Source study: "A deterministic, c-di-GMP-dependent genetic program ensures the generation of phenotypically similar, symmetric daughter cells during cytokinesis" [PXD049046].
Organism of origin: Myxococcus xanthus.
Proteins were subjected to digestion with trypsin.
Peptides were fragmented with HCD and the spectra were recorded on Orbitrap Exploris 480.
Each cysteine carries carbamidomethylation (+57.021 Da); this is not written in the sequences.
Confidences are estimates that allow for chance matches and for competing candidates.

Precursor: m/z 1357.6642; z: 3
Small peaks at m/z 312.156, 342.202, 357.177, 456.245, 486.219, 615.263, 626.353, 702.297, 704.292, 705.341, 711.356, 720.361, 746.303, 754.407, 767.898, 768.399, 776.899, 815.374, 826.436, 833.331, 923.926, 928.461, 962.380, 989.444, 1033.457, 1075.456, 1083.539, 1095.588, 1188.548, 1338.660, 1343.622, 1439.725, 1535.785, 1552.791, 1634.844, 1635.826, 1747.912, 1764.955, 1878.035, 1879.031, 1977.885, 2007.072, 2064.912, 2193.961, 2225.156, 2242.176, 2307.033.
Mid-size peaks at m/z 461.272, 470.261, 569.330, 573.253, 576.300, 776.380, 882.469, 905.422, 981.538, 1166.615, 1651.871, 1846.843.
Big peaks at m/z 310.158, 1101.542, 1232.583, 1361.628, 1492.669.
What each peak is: y5 (461.272), y6 +D (576.300), y7 +E (705.341), y8 +A (776.380), y9 +E (905.422), y11 +PV (1101.542), y12 +M (1232.583), y13 +E (1361.628), y14 +M (1492.669), y15 +K[+226.0776] (1846.843), y15^2 (923.926), y16 +M (1977.885), y16^2 (989.444), y17 +S (2064.912), y18 +E (2193.961), y19 +L (2307.033), b3 +IEV (342.202), b4 +Q (470.261), b5 +V (569.330), b6 +G (626.353), b7 +Q (754.407), b8 +Q (882.469), b9 +V (981.538), b10 +N (1095.588), b11 +A (1166.615), b13 +GD (1338.660), b14 +T (1439.725), b15 +L (1552.791), b16 +V (1651.871), b17 +I (1764.955), b18 +L (1878.035), b19 +E (2007.072), b21 +SM (2225.156), y11-H2O (1083.539), y13-H2O (1343.622), b15-NH3 (1535.785), b16-NH3 (1634.844), b17-NH3 (1747.912), int EVQ (357.177), int EVQV (456.245), int MK[+226.0776] (486.219), int SMK[+226.0776] (573.253), int K[+226.0776]ME (615.263), int ESMK[+226.0776] (702.297), int SMK[+226.0776]M (704.292), int MK[+226.0776]ME (746.303), b18 isotope (1879.031)
Shortlist:
1. IEVQVGQQVNAGDTLVILESMK[+226.0776]MEMPVEAEDGGTVK (0.90)
Modified residues: biotinylation on K22
Mass error: -0.3 ppm
Backbone bonds with an ion: 27 of 35
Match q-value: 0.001
Protein: Acetyl-CoA carboxylase biotin carboxyl carrier protein subunit (BHS09_27985, Q1A7N3)
Taxon: Myxococcus xanthus